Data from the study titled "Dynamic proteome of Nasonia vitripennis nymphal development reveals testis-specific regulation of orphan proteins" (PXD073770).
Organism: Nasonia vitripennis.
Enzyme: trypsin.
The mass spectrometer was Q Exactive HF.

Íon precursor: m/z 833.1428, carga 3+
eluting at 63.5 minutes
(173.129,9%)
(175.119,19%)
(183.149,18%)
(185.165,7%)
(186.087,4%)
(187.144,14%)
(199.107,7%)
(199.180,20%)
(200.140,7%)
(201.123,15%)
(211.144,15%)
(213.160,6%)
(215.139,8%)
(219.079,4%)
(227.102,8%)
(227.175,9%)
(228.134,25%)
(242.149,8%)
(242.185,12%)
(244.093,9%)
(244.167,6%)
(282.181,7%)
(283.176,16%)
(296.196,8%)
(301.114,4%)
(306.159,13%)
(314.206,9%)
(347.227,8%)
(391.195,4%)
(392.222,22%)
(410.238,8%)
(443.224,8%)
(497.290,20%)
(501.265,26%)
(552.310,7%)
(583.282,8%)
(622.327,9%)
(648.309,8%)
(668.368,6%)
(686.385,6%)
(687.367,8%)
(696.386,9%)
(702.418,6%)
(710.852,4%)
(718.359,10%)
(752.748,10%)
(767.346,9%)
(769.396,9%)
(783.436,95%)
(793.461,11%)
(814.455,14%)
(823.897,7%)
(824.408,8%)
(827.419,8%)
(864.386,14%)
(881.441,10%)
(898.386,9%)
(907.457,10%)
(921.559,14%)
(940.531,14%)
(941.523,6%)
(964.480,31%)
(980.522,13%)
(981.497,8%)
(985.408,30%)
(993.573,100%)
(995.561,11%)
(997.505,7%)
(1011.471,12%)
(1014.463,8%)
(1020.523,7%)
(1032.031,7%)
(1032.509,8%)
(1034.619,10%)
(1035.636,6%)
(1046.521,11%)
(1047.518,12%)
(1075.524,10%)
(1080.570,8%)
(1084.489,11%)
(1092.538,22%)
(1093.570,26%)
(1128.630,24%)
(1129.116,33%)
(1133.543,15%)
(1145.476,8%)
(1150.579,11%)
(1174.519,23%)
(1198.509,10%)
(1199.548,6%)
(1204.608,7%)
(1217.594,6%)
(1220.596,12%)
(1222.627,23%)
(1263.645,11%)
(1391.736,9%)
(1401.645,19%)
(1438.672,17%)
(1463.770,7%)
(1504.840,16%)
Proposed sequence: KIPALQAAGALGQDGLPLPGKPEQK - fairly high, 90%
Molecular formula: C112H189N31O33
Theoretical neutral mass: 2496.4064 Da
Precursor error: +0.1 ppm
Matched intensity: 33%
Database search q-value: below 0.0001
Protein: RING-type domain-containing protein (100123136, A0A7M7GBP8)
Organism: Nasonia vitripennis
Residues the ladder does not order: K1-I2, P3-A10, G12-G15, P17-L18, G20-K21, P22-K25
Peak identities: {"993.57": "y9+", "783.44": "y7+", "501.27": "y4+", "1128.63": "y23++", "392.22": "y7++", "497.29": "y9++", "1504.84": "b16+", "283.18": "internal PGK", "921.56": "b10+", "242.19": "b2+", "1034.62": "b11+", "752.75": "y23+++", "1391.74": "b15+", "696.39": "b15++", "410.24": "internal PALQ", "687.37": "b15-H2O++", "242.15": "internal GAL", "282.18": "internal IPA", "1463.77": "y14+", "552.31": "internal PALQAA", "668.37": "y6-H2O+", "686.39": "y6+", "301.11": "internal GQD"}